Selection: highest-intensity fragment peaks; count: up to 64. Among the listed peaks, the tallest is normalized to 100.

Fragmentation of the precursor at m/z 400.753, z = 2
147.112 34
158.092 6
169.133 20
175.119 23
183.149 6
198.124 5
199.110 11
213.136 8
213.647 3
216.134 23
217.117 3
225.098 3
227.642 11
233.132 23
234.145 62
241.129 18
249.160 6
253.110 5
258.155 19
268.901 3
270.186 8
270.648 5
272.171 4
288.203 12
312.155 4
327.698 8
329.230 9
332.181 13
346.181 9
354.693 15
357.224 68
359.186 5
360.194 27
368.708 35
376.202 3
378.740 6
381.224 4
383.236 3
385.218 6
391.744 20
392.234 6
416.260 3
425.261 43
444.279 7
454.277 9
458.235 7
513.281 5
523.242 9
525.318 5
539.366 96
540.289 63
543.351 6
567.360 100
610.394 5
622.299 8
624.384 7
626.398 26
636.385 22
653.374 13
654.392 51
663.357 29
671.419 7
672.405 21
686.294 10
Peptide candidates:
1) TRVPISK [95%]
Mods: none
Elemental formula: C35H65N11O10
Matched intensity: 54%
Observed mass: 799.491 Da
Labelled peaks: 147.112 [y1+]; 216.134 [y2-H2O+]; 217.117 [y2-NH3+]; 227.642 [b4++]; 234.145 [y2+]; 241.129 [b2-NH3+]; 258.155 [b2+]; 327.698 [b6++]; 329.230 [a3+]; 357.224 [b3+]; 391.744 [parent-H2O++]; 392.234 [parent-NH3++]; 444.279 [y4+]; 454.277 [b4+]; 539.366 [a5+]; 543.351 [y5+]; 567.360 [b5+]; 626.398 [a6+]; 636.385 [b6-H2O+]; 654.392 [b6+]

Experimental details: Biological source: Arabidopsis thaliana. Arabidopsis cell cultures expressing GSrhino-tagged baits; GSrhino affinity pull-down, on-bead tryptic digestion; LC-MS/MS on Q Exactive; NSAF-based filtering against a control AP-MS dataset. Cleavage enzyme: trypsin. Acquisition instrument: Q Exactive.